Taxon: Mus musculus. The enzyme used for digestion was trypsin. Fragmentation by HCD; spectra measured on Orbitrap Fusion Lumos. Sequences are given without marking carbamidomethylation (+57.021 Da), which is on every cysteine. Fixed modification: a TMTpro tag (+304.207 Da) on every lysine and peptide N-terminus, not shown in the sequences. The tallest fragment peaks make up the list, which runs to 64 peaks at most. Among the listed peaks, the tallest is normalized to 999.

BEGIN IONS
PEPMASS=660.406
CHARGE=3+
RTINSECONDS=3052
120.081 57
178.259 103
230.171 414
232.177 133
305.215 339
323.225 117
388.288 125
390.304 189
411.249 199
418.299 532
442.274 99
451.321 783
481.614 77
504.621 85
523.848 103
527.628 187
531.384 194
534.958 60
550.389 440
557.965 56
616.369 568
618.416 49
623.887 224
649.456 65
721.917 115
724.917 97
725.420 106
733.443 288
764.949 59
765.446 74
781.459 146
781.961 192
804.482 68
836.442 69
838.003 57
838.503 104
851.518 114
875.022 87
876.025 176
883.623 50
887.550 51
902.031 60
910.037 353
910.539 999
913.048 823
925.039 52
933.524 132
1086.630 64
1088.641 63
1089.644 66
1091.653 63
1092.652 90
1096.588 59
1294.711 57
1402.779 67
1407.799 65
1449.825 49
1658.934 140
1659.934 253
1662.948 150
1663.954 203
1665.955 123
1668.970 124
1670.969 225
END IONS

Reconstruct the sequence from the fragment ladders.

The precursor's neutral mass is 1978.196 Da, given m/z 660.406 and charge 3+.

For the b series, read from the N-terminus and start from a proton (1.007):
b1 418.299: +417.292 = L/I with the terminal +304.21
b2 531.384: +113.085 = L/I
b3 618.416: +87.032 = S
b4 733.443: +115.027 = D
b5 804.482: +71.039 = A
b6 933.524: +129.042 = E
b7 1096.588: +163.064 = Y
Between the last b ion and the whole peptide (MH+ - H2O): 864.60 = perhaps K(+304.21) + K(+304.21)

These singly charged ions give only part of the sequence: LLSDAEY(864.60 Da). L stands for leucine or isoleucine, which have the same mass.

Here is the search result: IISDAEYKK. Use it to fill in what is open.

Gap 864.60 -> K[TMTpro]K[TMTpro] (864.604)
The whole peptide comes to 1978.192 Da, against 1978.196 measured.

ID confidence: very high
Ions assigned: y1 451.321, b1 418.299, whole tag 305.215, b4 733.443, y5²⁺ 623.887, b2 531.384, y8²⁺+i 781.961, a1 390.304, y8²⁺ 781.459, b6 933.524, internal EYK 725.420, y3²⁺ 523.848, y7²⁺ 724.917, b8²⁺+i 765.446, b5 804.482, b8²⁺ 764.949, b7 1096.588, y2 883.623, b3 618.416